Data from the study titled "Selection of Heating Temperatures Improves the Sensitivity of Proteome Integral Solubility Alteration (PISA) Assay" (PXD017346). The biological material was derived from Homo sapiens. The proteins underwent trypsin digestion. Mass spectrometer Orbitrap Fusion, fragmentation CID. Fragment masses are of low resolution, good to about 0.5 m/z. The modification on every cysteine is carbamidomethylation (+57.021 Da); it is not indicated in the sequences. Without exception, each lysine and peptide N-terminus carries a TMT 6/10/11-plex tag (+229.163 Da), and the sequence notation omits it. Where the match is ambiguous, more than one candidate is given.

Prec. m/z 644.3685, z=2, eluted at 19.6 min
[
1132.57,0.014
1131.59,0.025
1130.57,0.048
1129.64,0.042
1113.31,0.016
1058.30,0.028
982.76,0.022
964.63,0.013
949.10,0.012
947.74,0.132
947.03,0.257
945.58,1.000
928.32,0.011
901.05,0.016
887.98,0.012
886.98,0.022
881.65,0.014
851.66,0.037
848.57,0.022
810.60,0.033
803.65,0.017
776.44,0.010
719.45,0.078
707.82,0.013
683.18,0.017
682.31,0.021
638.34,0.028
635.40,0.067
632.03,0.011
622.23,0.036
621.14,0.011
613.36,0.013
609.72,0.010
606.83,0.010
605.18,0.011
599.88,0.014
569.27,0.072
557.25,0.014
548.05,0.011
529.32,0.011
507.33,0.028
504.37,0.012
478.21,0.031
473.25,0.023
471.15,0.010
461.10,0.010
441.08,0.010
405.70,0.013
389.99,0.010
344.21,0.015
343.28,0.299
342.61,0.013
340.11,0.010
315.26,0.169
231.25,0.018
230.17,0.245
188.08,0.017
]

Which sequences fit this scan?
IPEIQATMR
Confidence in the match: very high
Lower-ranked matches: none found

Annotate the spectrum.
y4 at 478.21 | y6 +IQ at 719.45 | y7 +E at 848.57 | y8 +P at 945.58 | y8++ at 473.25 | b1 +I at 343.28 | b3 +PE at 569.27 | b4 +I at 682.31 | b5 +Q at 810.60 | b7 +AT at 982.76 | a1 at 315.26 | parent-H2O++ at 635.40

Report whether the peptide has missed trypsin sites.
Missed sites: 0.

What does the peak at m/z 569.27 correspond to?
m/z 569.27 is identified as b3, representing the first 3 residues (IPE), charge 1+.